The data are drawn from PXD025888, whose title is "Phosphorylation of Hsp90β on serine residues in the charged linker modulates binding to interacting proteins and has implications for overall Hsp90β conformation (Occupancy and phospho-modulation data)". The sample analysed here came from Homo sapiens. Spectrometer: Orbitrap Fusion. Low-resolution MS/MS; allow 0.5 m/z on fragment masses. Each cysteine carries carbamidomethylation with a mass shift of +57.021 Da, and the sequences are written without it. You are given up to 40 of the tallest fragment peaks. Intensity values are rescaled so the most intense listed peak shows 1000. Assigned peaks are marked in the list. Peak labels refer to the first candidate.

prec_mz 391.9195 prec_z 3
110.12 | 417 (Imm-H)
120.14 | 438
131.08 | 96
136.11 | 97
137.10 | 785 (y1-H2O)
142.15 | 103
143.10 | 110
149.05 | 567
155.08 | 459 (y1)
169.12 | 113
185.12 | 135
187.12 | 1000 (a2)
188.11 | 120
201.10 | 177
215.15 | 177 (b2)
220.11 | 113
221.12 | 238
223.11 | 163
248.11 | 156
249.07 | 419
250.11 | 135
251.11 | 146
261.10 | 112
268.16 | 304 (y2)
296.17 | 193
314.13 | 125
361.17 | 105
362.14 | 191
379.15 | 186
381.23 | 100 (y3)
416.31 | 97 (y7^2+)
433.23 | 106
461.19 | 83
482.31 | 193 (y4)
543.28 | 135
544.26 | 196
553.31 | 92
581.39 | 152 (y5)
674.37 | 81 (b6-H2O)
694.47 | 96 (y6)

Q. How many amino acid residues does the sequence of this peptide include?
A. Its length is 10 residues.

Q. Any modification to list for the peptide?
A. Yes, the following: a heavy SILAC label on K10.

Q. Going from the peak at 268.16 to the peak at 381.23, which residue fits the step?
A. Observed difference: 113.07. Matching residue: leucine or isoleucine (L/I). Residue mass: 113.08.

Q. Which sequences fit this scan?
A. TLQHIVTLLK[Label:13C(6)15N(2)] (very high)

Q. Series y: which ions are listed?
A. y1, y2, y3, y4, y5, y6 and y7.

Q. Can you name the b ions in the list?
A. b2.

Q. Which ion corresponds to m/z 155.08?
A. The ion at m/z 155.08 is y1, corresponding to the last residue (K), charge 1+.

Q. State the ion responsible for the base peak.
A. You are looking at a2 at m/z 187.12, which corresponds to the first 2 residues (TL), charge 1+, minus CO.